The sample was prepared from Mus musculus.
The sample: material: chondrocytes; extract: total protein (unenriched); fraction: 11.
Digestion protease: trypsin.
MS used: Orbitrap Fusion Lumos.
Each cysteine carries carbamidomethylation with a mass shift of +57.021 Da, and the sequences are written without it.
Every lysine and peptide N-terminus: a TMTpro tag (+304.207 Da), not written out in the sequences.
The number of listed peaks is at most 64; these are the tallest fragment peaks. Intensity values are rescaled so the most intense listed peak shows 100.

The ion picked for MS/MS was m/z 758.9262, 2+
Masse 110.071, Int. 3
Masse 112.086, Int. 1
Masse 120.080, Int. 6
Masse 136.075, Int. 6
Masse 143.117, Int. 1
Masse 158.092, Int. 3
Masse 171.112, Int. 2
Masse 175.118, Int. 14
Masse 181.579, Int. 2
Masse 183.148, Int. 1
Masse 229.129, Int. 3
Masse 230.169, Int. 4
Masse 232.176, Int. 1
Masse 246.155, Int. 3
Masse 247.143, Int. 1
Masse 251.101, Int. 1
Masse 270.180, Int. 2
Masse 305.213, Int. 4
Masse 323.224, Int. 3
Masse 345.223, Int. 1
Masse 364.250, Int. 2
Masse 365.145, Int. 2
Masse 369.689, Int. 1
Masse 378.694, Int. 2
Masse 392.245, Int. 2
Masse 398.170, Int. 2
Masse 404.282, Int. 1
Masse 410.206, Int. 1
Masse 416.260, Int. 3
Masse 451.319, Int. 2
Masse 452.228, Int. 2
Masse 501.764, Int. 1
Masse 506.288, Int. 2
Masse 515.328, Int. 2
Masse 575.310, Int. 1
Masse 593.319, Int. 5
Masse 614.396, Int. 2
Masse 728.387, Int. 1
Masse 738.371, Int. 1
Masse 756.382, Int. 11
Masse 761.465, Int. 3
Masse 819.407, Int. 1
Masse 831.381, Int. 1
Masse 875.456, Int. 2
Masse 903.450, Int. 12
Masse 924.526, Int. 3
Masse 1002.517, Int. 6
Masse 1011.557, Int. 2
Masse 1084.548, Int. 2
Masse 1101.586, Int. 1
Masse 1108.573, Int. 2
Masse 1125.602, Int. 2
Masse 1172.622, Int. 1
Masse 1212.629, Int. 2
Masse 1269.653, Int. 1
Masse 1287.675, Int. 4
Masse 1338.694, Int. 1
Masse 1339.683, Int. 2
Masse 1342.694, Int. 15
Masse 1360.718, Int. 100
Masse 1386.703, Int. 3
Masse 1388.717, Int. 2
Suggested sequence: SNSYFVVAVAR
How sure: confident, 99%
PTMs: only the fixed ones
Chemical formula: C63[13C]7H110N16[15N]2O19
Monoisotopic mass: 1515.8370 Da
Share of listed intensity explained: 41%
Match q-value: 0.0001
Residues the ladder does not order: none
Assignments:
| m/z | ion |
|---|---|
| 175.118 | y1 |
| 903.450 | b5 |
| 756.382 | b4 |
| 136.075 | imm. Y |
| 1002.517 | b6 |
| 120.080 | imm. F |
| 593.319 | b3 |
| 305.213 | cleaved tag |
| 158.092 | y1-NH3 |
| 416.260 | y4 |
| 761.465 | y7 |
| 924.526 | y8 |
| 229.129 | y2-NH3 |
| 246.155 | y2 |
| 1011.557 | y9 |
| 515.328 | y5 |
| 392.245 | b1 |
| 1125.602 | y10 |
| 614.396 | y6 |
| 875.456 | a5 |
| 365.145 | int(NSY) |
| 270.180 | int(VVA) |
| 1108.573 | y10-NH3 |
| 398.170 | int(SYF) |
| 506.288 | b2 |
| 364.250 | a1 |
| 1101.586 | b7 |
| 738.371 | b4-H2O |
| 575.310 | b3-H2O |
| 112.086 | imm. R-NH3 |
| 728.387 | a4 |
| 345.223 | y3 |
| 1172.622 | b8 |
| 410.206 | int(YFV) |